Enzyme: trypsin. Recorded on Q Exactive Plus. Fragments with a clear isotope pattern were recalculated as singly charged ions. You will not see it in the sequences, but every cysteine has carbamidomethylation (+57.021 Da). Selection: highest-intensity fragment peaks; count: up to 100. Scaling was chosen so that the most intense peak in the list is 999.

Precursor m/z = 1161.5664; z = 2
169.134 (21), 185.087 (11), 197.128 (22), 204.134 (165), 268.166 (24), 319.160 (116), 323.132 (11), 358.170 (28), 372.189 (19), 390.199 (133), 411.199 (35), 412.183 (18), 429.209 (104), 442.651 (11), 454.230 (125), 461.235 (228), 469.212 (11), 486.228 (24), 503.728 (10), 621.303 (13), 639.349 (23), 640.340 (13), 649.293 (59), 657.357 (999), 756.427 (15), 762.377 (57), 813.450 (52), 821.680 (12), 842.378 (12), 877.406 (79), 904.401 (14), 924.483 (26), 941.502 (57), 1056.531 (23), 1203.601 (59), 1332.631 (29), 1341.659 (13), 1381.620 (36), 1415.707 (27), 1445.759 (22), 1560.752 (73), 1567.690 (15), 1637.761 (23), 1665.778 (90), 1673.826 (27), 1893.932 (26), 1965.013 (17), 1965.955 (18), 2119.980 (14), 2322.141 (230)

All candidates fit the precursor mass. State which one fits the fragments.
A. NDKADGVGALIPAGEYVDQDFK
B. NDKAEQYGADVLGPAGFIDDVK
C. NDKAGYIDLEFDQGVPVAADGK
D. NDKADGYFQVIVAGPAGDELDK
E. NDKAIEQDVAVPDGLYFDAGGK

NDKAGYIDLEFDQGVPVAADGK, candidate C. b and y ion matches: 4 for A, 3 for B, 22 for C, 3 for D and 5 for E.

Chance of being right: 0.99
Ions assigned: {"internal VP-CO": 169.134, "internal VP": 197.128, "y2": 204.134, "internal PVA": 268.166, "y3": 319.160, "b3": 358.170, "y4-H2O": 372.189, "y4": 390.199, "b4-H2O": 411.199, "b4-NH3": 412.183, "b4": 429.209, "internal PVAAD": 454.230, "y5": 461.235, "b5": 486.228, "a6": 621.303, "y7-H2O": 639.349, "y7-NH3": 640.340, "b6": 649.293, "y7": 657.357, "y8": 756.427, "b7": 762.377, "y9": 813.450, "b8": 877.406, "y10-NH3": 924.483, "y10": 941.502, "y11": 1056.531, "y12": 1203.601, "y13": 1332.631, "b12": 1381.620, "y15": 1560.752, "b15": 1665.778, "y16": 1673.826, "y18": 1893.932}